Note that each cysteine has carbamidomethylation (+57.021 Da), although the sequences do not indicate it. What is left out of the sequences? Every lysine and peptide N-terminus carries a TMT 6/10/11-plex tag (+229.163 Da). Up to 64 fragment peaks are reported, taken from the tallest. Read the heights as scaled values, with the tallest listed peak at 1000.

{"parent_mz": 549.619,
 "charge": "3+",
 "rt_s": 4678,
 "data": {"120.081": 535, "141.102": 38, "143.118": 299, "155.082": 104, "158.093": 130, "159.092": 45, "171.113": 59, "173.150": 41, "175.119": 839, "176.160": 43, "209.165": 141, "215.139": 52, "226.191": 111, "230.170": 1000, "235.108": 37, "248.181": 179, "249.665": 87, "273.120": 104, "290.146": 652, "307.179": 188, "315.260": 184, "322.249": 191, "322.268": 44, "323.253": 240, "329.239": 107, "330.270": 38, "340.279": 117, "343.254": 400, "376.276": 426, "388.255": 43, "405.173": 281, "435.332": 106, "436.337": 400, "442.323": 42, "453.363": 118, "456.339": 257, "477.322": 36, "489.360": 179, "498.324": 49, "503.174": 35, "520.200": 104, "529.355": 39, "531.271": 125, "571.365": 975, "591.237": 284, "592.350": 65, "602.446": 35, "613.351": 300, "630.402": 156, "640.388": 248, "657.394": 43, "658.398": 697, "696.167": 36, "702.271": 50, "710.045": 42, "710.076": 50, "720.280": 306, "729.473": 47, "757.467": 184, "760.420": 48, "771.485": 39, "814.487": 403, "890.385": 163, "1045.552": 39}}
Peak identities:
- y1+ +R, 175.12
- y2+ +D, 290.15
- y3+ +D, 405.17
- y4+ +D, 520.20
- y5+ +A, 591.24
- y6+ +E, 720.28
- y8+ +GI, 890.39
- b1+ +I, 343.25
- b2+ +L, 456.34
- b3+ +D, 571.37
- b4+ +S, 658.40
- b5+ +V, 757.47
- b6+ +G, 814.49
- y1-NH3+, 158.09
- y2-NH3+, 273.12
- y4-NH3+, 503.17
- y6-H2O+, 702.27
- b4-H2O+, 640.39
- a1+, 315.26
- a4+, 630.40
- a5+, 729.47
- internal GI-CO, 143.12
- internal GI, 171.11
- cleaved tag, 230.17
Peptide candidates:
1) ILDSVGIEADDDR (0.99)
PTMs: only the fixed ones
Elemental formula: C66[13C]4H116N17[15N]O27
Intensity explained: 63%
Bond coverage: 12 of 12
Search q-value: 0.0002
From protein: Large ribosomal subunit protein P2 (Rplp2, P99027)
Residues: 26-38
Protein's organism: Mus musculus
Order not shown by the fragments: none

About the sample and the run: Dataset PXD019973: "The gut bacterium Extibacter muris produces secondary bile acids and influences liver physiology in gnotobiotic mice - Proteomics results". The sample was prepared from Mus musculus. The sample: material: liver. The protease used was trypsin. For these measurements the instrument was Q Exactive HF.